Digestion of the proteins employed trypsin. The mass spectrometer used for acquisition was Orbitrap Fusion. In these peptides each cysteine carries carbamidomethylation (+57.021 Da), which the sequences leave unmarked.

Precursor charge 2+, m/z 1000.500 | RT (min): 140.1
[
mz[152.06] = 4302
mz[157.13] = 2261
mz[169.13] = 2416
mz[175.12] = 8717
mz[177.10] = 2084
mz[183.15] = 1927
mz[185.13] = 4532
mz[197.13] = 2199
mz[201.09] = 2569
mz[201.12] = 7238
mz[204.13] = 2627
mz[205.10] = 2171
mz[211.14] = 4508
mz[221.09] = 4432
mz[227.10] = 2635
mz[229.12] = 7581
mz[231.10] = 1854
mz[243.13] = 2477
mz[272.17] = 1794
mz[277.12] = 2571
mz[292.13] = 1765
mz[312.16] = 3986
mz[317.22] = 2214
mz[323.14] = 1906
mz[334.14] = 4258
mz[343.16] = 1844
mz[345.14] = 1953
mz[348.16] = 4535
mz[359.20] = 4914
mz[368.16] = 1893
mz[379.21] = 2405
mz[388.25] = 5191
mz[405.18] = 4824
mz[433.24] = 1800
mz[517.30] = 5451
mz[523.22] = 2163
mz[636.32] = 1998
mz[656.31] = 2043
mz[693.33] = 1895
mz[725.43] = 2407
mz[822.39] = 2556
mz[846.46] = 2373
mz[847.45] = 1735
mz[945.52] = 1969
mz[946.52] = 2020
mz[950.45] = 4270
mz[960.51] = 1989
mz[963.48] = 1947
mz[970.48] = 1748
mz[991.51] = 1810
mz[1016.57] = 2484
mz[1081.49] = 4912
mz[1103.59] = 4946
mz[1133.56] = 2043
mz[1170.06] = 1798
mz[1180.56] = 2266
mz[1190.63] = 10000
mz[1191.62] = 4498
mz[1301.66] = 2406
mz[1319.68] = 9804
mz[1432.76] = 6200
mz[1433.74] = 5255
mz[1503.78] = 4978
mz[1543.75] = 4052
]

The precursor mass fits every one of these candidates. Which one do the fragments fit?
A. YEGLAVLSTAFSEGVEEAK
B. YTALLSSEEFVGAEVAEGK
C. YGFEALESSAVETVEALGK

(C)
b and y ions matched: 0 for A, 1 for B and 14 for C.

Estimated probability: 99%
Peak identities: 1190.63 y12+, 1319.68 y13+, 1432.76 y14+, 517.30 y5+, 388.25 y4+, 1503.78 y15+, 1103.59 y11+, 405.18 internal-GFEA, 348.16 internal-FEA, 221.09 b2+, 334.14 internal-GFE, 204.13 y2+, 1016.57 y10+, 1301.66 y13-H2O+, 846.46 y8+, 317.22 y3+, 945.52 y9+, 368.16 b3+, 991.51 parent-H2O++